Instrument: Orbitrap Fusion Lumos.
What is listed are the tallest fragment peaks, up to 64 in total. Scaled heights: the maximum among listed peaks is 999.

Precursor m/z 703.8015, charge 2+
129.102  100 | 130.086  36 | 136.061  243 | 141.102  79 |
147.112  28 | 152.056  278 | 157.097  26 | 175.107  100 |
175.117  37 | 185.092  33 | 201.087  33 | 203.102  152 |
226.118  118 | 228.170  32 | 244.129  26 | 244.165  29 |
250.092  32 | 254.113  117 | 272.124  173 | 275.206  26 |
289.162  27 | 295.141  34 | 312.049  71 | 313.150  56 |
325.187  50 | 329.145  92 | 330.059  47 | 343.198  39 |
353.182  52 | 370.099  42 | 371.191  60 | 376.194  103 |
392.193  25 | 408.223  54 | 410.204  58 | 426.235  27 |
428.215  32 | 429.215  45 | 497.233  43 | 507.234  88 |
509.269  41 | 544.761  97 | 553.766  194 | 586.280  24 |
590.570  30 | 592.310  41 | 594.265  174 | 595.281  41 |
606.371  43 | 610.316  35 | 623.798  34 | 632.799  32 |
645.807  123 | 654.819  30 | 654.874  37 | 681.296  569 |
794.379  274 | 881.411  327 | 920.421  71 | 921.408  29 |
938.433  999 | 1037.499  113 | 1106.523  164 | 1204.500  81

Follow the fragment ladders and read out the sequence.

A precursor at m/z 703.8015 with charge 2+ means a neutral mass of 1405.588 Da.

The y series goes from the C-terminus, and its starting value is water plus a proton (19.018):
y1 175.117: +156.099 = R
y2 289.162: +114.045 = N
y3 376.194: +87.032 = S
y4 507.234: +131.040 = M
y5 594.265: +87.031 = S
y6 681.296: +87.031 = S
y7 794.379: +113.083 = L/I
y8 881.411: +87.032 = S
y9 938.433: +57.022 = G
y10 1037.499: +99.066 = V
y11 1204.500: +167.001 = S(+79.97)
Remainder from the last y ion to MH+: 202.10 = maybe A + M, or T + T; order not shown

The b ladder begins at 1.007 (a proton) and is read from the N-terminus:
b2 203.102: +202.095 = maybe A + M, or T + T; order not shown
b3 370.099: +166.997 = S(+79.97)

Together the steps give (202.095 Da)S[+79.9663]VGSLSSMSNR, with each open stretch written as its mass. L = Leu or Ile.

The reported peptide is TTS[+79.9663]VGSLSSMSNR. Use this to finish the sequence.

- TT: calculated 202.095, observed 202.095
Total: 1405.591 Da calculated, 1405.588 Da from the precursor.

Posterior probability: 99%
Annotated peaks:
m/z 129.102: internal VG-CO
m/z 157.097: internal VG
m/z 175.107: a2
m/z 175.117: y1
m/z 185.092: b2-H2O
m/z 203.102: b2
m/z 226.118: internal VGS-H2O
m/z 244.129: internal VGS
m/z 272.124: b3-H3PO4
m/z 289.162: y2
m/z 370.099: b3
m/z 371.191: b4-H3PO4
m/z 376.194: y3
m/z 428.215: b5-H3PO4
m/z 507.234: y4
m/z 553.766: y11-H3PO4 2+
m/z 594.265: y5
m/z 654.819: parent-H3PO4 2+
m/z 681.296: y6
m/z 794.379: y7
m/z 881.411: y8
m/z 920.421: y9-H2O
m/z 921.408: y9-NH3
m/z 938.433: y9
m/z 1037.499: y10
m/z 1106.523: y11-H3PO4
m/z 1204.500: y11